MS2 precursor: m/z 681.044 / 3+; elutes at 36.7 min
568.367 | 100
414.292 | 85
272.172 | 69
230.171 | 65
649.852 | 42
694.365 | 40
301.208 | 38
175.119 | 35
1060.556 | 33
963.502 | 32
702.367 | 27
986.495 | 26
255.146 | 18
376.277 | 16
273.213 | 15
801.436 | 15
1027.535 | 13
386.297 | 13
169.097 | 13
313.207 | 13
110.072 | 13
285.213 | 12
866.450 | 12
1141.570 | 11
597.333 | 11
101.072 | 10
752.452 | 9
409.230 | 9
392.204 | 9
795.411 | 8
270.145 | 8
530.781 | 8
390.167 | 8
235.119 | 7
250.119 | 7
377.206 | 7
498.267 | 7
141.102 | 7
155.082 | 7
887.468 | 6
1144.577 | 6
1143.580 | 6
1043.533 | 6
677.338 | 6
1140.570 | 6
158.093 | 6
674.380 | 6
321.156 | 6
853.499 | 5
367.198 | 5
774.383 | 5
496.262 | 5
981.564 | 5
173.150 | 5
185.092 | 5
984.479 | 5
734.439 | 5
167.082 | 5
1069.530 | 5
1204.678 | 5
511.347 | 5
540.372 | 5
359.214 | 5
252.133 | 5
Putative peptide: (tmt)-ALPGPSTQPPATPTSPHR [0.95] / (tmt)-ALPGPSTQPPATPTSHPR [0.05]
Molecular formula: C87[13C]4H146N25[15N]O27
Theoretical neutral mass: 2040.0955 Da
Matched intensity: 64%
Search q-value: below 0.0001
Protein: Striated muscle-specific serine/threonine-protein kinase (Speg, Q62407)
Residues: 323-340
Species: Mus musculus
Observed mass: 2040.110 Da
Peak assignments for the first candidate:
mz,ion
175.12,y1+
409.23,y3+
496.26,y4+
694.37,y6+
795.41,y7+
866.45,y8+
963.50,y9+
1060.56,y10+
530.78,y10++
301.21,b1+
414.29,b2+
511.35,b3+
568.37,b4+
752.45,b6+
853.50,b7+
981.56,b8+
158.09,y1-NH3+
392.20,y3-NH3+
677.34,y6-NH3+
1043.53,y10-NH3+
734.44,b6-H2O+
273.21,a1+
386.30,a2+
540.37,a4+
141.10,int PA-CO
155.08,int PG
167.08,int PS-H2O
169.10,int PA
185.09,int PS
235.12,int PH
252.13,int PGP
270.15,int PAT
367.20,int PPAT
101.07,immonium Q
110.07,immonium H
230.17,tag ion

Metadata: The sample was prepared from Mus musculus. Cleaved with trypsin. Note that the instrument was Q Exactive HF.